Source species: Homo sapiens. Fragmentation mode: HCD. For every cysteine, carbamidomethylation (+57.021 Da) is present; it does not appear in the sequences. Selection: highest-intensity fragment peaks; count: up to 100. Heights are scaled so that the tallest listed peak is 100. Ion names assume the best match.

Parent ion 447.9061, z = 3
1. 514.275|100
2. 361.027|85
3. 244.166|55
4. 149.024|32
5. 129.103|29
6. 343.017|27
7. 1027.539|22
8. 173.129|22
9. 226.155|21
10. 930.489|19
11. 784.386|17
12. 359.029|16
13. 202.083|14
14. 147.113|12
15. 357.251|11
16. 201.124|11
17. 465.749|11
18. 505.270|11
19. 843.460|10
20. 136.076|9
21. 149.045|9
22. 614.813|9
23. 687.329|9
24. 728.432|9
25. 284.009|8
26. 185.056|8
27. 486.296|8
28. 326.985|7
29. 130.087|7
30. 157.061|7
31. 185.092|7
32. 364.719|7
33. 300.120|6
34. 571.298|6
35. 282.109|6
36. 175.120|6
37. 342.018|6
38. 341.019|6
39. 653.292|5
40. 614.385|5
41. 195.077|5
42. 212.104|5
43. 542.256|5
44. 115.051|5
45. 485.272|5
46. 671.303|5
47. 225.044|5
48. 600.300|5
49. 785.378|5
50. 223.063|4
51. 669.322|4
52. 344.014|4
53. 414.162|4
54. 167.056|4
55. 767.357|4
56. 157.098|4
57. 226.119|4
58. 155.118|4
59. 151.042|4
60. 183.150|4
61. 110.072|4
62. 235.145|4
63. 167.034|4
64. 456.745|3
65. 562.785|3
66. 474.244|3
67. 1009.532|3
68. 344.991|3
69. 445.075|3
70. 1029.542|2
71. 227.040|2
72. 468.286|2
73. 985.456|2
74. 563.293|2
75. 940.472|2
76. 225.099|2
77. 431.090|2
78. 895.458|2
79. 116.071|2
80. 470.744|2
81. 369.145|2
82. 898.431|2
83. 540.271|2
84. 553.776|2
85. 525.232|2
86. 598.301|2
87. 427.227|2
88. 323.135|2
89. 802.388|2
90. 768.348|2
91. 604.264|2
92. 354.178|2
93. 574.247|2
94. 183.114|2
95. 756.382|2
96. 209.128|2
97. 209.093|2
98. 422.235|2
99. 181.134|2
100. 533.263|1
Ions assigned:
129.103	y1-18
130.087	y1-17
147.113	y1
157.098	internal-PS-28
173.129	a2
183.114	b2-18
185.092	internal-PS
201.124	b2
202.083	internal-SN
212.104	internal-NP
226.155	y2-18
244.166	y2
282.109	internal-PSD-18
300.120	internal-PSD
357.251	y3
364.719	y6^2+
414.162	internal-NPSD
422.235	y7^2+
456.745	y8-18^2+
465.749	y8^2+
468.286	y4-18
485.272	internal-NKEL
486.296	y4
505.270	y9-18^2+
514.275	y9^2+
542.256	internal-PSDNK
562.785	y10-17^2+
571.298	y10^2+
598.301	b11^2+
614.385	y5
614.813	y11^2+
671.303	internal-PSDNKE
728.432	y6
843.460	y7
930.489	y8
985.456	b9
1009.532	y9-18
1027.539	y9
Candidate sequences:
* ISNPSDNKELPK: 0.99
Formula: C57H96N16O21
Precursor error: +2.1 ppm
Share of listed intensity explained: 55%
From protein: Trans-Golgi network integral membrane protein 2 (TGOLN2, O43493)
Location: 266-277
Precursor neutral mass: 1340.696 Da